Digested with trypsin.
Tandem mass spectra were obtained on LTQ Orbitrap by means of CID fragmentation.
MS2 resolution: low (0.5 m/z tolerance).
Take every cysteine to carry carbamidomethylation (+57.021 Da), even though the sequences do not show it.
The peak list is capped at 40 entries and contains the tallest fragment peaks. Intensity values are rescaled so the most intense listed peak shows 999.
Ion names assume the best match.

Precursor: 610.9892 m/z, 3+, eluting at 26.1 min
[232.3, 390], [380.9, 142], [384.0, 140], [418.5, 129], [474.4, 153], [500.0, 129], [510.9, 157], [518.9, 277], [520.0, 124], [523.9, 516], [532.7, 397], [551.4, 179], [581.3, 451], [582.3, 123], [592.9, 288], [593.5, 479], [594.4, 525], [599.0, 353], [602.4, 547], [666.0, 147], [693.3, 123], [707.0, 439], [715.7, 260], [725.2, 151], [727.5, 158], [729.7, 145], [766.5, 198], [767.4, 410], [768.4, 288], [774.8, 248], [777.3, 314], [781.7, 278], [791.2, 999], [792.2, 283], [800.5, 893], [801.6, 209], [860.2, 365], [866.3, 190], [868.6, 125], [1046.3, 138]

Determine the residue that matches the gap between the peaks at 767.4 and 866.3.
Peak-to-peak difference 98.9; matches valine (V), residue mass 99.1.

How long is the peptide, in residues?
16 residues.

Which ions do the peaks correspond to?
232.3: y2 +GR, 581.3: y5 +YAD, 767.4: y6 +W, 866.3: y7 +V, 725.2: y12²⁺, 774.8: y13²⁺ +V, 777.3: b7, 532.7: b10²⁺ +TSV, 800.5: b14²⁺, 518.9: y9-H2O²⁺, 474.4: b9-H2O²⁺, 523.9: b10-H2O²⁺, 582.3: y5+i

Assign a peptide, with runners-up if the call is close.
LGIVKEHTSVWYADGR
Confidence in the match: high, 99%

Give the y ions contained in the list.
y2, y5, y6, y7, y12 and y13.

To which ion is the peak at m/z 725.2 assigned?
You are looking at y12²⁺ at m/z 725.2, which corresponds to the last 12 residues (KEHTSVWYADGR), charge 2+.

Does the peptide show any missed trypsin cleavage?
1 altogether: after K5.